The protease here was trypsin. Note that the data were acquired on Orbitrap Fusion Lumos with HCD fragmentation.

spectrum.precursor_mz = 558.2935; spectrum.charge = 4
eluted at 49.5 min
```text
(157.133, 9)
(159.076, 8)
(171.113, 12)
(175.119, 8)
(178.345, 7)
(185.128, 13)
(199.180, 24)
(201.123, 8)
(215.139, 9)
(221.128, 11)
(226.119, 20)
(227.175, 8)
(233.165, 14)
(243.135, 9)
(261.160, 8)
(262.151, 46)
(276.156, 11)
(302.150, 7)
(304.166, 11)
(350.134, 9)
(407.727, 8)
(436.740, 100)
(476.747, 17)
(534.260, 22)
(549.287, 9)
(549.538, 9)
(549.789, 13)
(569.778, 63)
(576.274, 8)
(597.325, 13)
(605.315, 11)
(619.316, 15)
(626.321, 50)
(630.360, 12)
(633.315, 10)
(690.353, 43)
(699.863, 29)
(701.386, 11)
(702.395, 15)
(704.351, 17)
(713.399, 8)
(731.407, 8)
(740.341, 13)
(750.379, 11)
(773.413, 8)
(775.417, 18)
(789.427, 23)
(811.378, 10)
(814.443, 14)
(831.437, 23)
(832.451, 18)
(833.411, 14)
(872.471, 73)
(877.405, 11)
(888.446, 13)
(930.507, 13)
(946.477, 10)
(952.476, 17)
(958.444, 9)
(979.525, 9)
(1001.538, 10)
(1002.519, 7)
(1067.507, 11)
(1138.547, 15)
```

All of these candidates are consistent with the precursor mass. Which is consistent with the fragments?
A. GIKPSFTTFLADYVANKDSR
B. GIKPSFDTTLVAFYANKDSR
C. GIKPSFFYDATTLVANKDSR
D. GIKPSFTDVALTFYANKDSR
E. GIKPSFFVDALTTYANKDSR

The answer is GIKPSFTTFLADYVANKDSR, option A.

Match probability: 0.99
Fragment annotation:
m/z 157.13: internal-LA-CO
m/z 171.11: b2
m/z 175.12: y1
m/z 185.13: internal-LA
m/z 233.17: internal-FL-CO
m/z 261.16: internal-FL
m/z 262.15: y2
m/z 350.13: internal-ADY
m/z 407.73: b8-H2O(2+)
m/z 476.75: y8(2+)
m/z 534.26: y9(2+)
m/z 569.78: y10(2+)
m/z 619.32: y5
m/z 626.32: y11(2+)
m/z 630.36: b6
m/z 690.35: y6
m/z 713.40: b7-H2O
m/z 731.41: b7
m/z 750.38: y13(2+)
m/z 789.43: y7
m/z 814.44: b8-H2O
m/z 832.45: b8
m/z 952.48: y8
m/z 979.53: b9
m/z 1067.51: y9
m/z 1138.55: y10